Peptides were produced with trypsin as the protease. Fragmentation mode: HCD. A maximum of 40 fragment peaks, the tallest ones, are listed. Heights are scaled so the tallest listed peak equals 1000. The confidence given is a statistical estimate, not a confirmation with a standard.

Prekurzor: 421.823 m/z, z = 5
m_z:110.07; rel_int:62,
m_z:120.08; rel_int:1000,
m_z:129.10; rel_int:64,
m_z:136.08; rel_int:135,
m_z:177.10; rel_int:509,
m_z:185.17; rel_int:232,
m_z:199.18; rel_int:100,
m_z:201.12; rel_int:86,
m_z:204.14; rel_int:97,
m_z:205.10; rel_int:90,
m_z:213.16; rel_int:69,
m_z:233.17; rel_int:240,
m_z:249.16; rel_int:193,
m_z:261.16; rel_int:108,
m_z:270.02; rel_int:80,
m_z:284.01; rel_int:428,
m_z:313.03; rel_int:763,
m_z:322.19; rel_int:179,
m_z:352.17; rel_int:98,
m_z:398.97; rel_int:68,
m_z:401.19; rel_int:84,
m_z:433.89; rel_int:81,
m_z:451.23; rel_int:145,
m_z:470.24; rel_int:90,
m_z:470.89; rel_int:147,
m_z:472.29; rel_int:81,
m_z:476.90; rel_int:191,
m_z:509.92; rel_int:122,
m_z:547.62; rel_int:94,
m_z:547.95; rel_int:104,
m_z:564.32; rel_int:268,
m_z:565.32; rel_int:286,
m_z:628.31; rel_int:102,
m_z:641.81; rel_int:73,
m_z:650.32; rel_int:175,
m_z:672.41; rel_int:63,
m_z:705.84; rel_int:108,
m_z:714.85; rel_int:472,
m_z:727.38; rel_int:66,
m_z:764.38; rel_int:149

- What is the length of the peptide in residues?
  19 residues.

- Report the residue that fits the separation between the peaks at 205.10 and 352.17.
  With a residue mass of 147.07, phenylalanine (F) matches the gap of 147.07.

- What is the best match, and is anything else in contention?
  GFFLLVEGGRIDHGHHEGK (99%)

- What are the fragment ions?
  H immonium at 110.07, F immonium at 120.08, y1-18 at 129.10, a2 at 177.10, int(LV-28) at 185.17, y2 at 204.14, b2 at 205.10, int(LV) at 213.16, int(FL-28) at 233.17, int(FL) at 261.16, b3 at 352.17, y7(2+) at 401.19, y12(3+) at 433.89, y4 at 470.24, y13(3+) at 476.90, y14(3+) at 509.92, y15(3+) at 547.62, y15(3+) M+1 at 547.95, y12-17(2+) at 641.81, y12(2+) at 650.32, y13-18(2+) at 705.84, y13(2+) at 714.85, y14(2+) at 764.38

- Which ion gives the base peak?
  m/z 120.08 is F immonium: the immonium ion of phenylalanine.